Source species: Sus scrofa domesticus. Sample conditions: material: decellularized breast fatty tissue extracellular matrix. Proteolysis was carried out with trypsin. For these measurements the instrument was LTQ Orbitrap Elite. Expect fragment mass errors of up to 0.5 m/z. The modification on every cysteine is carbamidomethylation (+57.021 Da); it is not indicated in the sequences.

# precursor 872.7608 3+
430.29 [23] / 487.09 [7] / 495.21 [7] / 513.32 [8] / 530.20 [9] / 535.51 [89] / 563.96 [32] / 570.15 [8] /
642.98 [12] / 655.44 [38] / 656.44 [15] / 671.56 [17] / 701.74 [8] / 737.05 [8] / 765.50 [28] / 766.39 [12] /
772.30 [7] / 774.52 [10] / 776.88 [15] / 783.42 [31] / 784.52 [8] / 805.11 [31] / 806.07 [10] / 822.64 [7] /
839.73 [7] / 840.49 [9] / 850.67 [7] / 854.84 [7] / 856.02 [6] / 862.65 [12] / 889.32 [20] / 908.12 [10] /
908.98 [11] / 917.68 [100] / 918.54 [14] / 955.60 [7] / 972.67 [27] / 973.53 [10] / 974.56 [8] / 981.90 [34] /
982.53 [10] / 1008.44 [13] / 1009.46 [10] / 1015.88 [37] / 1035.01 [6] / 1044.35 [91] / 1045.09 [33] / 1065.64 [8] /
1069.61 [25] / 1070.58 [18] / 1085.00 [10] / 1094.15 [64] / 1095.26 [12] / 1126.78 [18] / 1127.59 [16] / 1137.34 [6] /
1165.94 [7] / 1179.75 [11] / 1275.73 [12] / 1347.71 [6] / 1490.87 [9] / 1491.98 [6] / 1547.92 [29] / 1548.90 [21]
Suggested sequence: GNDGSVGPVGPAGPIGSAGPP(ox)GFPGAP(ox)GP(ox)K
Probability correct: 60%
Alternative assignments: GNDGSVGPVGPAGPIGSAGPP(ox)GFP(ox)GAP(ox)GPK [10%]; something else [30%]
Too few site-determining ions to place the modification firmly.
Measured neutral mass: 2615.261 Da
Ion assignments for the leading candidate: [(430.29, "y4"), (487.09, "y10²⁺"), (513.32, "b6-NH3"), (530.20, "b6"), (535.51, "y11²⁺"), (563.96, "y12²⁺"), (642.98, "y14²⁺"), (655.44, "y7"), (656.44, "y7+i"), (671.56, "y15²⁺"), (737.05, "b18-H2O²⁺"), (765.50, "b19-H2O²⁺ or b9-H2O"), (774.52, "b19²⁺"), (776.88, "y17²⁺"), (783.42, "b9"), (805.11, "y18²⁺"), (840.49, "b10 or y19²⁺"), (889.32, "y20²⁺"), (908.12, "b22²⁺"), (917.68, "y21²⁺"), (955.60, "y10-NH3"), (972.67, "y10 or b23-H2O²⁺"), (981.90, "b23²⁺"), (1008.44, "b12"), (1009.46, "b12+i"), (1015.88, "y23²⁺"), (1044.35, "y24²⁺"), (1065.64, "b13"), (1069.61, "y11"), (1070.58, "y11+i"), (1126.78, "y12"), (1127.59, "y12+i"), (1137.34, "y26²⁺"), (1165.94, "y27²⁺"), (1275.73, "b15"), (1490.87, "b18"), (1491.98, "b18+i"), (1547.92, "b19"), (1548.90, "b19+i")]